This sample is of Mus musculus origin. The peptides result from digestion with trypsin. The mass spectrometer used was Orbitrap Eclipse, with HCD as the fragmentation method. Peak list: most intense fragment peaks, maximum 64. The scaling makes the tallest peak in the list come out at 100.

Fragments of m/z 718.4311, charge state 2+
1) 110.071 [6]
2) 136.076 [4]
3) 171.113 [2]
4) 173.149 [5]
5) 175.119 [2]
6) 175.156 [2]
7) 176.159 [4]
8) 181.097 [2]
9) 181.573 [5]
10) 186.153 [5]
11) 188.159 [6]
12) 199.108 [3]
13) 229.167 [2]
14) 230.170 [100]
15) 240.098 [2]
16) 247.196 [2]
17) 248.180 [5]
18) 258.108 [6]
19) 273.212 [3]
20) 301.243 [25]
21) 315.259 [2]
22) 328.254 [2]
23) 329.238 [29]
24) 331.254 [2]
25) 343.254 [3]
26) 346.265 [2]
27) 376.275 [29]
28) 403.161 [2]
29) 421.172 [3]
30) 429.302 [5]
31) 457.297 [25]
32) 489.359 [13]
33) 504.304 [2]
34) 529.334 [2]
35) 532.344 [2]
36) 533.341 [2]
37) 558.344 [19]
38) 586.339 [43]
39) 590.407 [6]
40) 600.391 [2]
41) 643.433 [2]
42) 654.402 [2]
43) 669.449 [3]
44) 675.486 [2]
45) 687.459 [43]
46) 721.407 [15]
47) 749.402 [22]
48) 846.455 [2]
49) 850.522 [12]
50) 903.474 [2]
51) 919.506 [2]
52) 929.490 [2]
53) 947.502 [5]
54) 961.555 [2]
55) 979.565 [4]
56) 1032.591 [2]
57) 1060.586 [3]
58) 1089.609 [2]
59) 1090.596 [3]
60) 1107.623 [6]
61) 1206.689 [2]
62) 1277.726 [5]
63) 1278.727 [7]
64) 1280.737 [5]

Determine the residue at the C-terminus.
Lysine, i.e. K.

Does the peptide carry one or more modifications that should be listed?
Yes. On the peptide: a TMT 6/10/11-plex tag on the N-terminus and a TMT 6/10/11-plex tag on K8.

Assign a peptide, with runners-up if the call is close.
1. [+229.1629]-VQEYPTLK[+229.1629] (0.99)

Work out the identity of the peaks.
230.170 cleaved tag; 687.459 y4; 586.339 b3; 376.275 y1; 329.238 b1; 457.297 b2; 301.243 a1; 749.402 b4; 558.344 a3; 721.407 a4; 489.359 y2; 850.522 y5; 1107.623 y7; 590.407 y3; 258.108 int. QE; 947.502 b6; 429.302 a2; 136.076 immonium Y; 979.565 y6; 1090.596 y7-NH3; 1060.586 b7; 421.172 int. QEY; 669.449 y4-H2O; 199.108 int. PT; 846.455 b5; 929.490 b6-H2O; 1032.591 a7; 181.097 int. PT-H2O; 961.555 y6-H2O; 403.161 int. QEY-H2O; 171.113 int. PT-CO; 240.098 int. QE-H2O; 919.506 a6; 1089.609 y7-H2O

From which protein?
E3 ubiquitin-protein transferase MAEA (Maea, Q4VC33), residues 16 to 23.